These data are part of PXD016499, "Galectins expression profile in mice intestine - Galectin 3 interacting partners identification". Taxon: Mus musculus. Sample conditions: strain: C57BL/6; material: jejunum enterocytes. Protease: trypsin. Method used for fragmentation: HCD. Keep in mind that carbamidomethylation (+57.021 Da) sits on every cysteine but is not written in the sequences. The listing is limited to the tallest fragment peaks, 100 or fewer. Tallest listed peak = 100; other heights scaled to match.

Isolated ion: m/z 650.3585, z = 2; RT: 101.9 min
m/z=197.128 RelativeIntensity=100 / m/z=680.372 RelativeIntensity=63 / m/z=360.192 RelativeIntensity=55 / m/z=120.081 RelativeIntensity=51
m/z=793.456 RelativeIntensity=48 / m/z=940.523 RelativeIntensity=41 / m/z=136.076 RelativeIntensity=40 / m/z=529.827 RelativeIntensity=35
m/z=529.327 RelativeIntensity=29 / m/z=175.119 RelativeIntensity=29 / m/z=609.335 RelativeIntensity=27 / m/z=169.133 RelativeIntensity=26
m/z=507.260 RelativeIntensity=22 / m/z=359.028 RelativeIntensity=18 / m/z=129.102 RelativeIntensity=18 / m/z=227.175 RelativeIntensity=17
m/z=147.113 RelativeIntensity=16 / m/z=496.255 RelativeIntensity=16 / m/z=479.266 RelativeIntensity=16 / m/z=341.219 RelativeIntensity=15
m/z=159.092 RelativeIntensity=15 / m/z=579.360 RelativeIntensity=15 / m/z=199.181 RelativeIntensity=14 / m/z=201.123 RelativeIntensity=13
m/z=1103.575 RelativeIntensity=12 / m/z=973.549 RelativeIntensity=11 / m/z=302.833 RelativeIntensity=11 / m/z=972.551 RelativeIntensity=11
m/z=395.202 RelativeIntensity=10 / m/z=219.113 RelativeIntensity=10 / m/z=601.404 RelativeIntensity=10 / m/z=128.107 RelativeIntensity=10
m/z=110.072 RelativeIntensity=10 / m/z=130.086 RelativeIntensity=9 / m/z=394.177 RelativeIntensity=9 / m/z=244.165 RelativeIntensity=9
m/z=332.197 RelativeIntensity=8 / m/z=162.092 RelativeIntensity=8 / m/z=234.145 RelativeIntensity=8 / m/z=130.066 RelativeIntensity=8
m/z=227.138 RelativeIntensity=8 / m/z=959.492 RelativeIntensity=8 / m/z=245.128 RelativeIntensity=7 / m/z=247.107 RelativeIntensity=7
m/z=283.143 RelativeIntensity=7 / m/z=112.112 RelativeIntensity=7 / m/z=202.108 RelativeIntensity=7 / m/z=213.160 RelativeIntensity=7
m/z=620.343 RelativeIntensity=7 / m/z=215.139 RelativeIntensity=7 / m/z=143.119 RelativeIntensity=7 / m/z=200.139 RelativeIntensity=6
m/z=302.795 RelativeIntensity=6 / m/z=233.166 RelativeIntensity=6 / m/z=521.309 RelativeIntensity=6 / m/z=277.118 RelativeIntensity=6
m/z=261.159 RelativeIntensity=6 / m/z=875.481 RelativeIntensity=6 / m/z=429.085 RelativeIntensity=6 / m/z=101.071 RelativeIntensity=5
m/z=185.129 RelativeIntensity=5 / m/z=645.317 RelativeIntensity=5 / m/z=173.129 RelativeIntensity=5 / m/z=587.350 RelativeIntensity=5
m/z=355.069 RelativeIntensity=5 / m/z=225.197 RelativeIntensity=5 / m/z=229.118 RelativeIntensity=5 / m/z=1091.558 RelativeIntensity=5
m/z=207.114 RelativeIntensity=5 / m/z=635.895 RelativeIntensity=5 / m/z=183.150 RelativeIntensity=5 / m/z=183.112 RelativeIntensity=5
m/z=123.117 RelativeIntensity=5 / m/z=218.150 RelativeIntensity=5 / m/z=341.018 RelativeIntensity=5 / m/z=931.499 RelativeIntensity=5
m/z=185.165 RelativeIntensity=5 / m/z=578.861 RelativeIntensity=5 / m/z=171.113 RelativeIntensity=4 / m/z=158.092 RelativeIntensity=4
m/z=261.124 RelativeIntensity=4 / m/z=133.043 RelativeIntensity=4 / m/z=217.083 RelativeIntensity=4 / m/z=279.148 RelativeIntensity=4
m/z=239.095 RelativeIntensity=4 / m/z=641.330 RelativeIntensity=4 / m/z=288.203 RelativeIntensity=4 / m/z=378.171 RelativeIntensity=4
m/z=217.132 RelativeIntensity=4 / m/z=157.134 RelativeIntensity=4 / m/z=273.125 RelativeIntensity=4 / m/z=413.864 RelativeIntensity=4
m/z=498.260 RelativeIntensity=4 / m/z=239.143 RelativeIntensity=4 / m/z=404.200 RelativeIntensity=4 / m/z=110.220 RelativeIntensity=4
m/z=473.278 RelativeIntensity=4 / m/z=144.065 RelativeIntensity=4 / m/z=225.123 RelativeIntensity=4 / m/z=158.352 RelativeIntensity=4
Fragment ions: {"a(1)": 112.11, "Imm-F": 120.08, "Imm-Y": 136.08, "LA-CO internal": 157.13, "y(1)-NH3": 158.09, "a(2)": 169.13, "y(1)": 175.12, "LA internal": 185.13, "b(2)": 197.13, "LT internal": 215.14, "FL-CO internal": 233.17, "FL internal": 261.16, "a(3)": 332.20, "b(3)": 360.19, "y(3)": 395.20, "a(4)": 479.27, "y(4)": 496.26, "b(4)": 507.26, "y(5)": 609.34, "b(5)": 620.34, "y(6)": 680.37, "y(7)": 793.46, "y(8)": 940.52}
ID: (+26.02)-LGYFLALTGYR [0.90]
Mods: an acetaldehyde adduct on the N-terminus
Monoisotopic mass: 1298.7023 Da
Precursor error: +0.1 ppm
Share of listed intensity explained: 50%
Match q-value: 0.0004
Source protein: 3-hydroxyisobutyryl-CoA hydrolase, mitochondrial (Hibch, Q8QZS1)
Residues: 190-200
Taxon: Mus musculus
Measured neutral mass: 1298.702 Da